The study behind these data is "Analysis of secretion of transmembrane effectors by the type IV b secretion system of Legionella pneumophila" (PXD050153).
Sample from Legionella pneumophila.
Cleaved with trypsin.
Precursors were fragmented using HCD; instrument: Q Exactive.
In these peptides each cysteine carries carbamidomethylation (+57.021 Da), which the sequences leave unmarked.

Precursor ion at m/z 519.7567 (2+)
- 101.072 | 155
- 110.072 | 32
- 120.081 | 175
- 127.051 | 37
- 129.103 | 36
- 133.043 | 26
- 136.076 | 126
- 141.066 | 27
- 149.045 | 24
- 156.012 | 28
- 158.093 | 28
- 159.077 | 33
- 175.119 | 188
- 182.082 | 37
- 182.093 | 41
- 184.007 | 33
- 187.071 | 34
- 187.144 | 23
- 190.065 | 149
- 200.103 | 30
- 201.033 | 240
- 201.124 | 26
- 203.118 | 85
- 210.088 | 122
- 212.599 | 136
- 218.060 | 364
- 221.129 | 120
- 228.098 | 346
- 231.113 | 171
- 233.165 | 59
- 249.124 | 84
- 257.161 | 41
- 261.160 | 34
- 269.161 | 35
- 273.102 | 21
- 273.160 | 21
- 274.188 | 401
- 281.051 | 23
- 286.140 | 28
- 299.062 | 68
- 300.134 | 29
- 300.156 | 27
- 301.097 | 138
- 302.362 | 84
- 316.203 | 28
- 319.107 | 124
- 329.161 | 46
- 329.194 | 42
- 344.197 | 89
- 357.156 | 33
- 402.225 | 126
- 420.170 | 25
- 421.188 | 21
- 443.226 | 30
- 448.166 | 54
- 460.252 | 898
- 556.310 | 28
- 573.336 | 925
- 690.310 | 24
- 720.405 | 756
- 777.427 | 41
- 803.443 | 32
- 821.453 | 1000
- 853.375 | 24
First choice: GCTFLGEVR
Chance of being right: 0.99
Molecular formula: C44H71N13O14S
Monoisotopic mass: 1037.4964 Da
Neutral mass: 1037.499 Da
Fragment matches: {"imm(F)": 120.081, "imm(C(cam))": 133.043, "y1-NH3": 158.093, "int. GE-CO": 159.077, "y1": 175.119, "int. GE": 187.071, "a2": 190.065, "b2": 218.060, "int. TF-CO": 221.129, "int. TF-H2O": 231.113, "int. FL-CO": 233.165, "int. TF": 249.124, "y2-NH3": 257.161, "int. FL": 261.160, "y2": 274.188, "int. GEV": 286.140, "int. LGE": 300.156, "b3-H2O": 301.097, "b3": 319.107, "y7-H2O++": 402.225, "y4-NH3": 443.226, "b4-H2O": 448.166, "y4": 460.252, "y5-NH3": 556.310, "y5": 573.336, "y6": 720.405, "y7-H2O": 803.443, "y7": 821.453}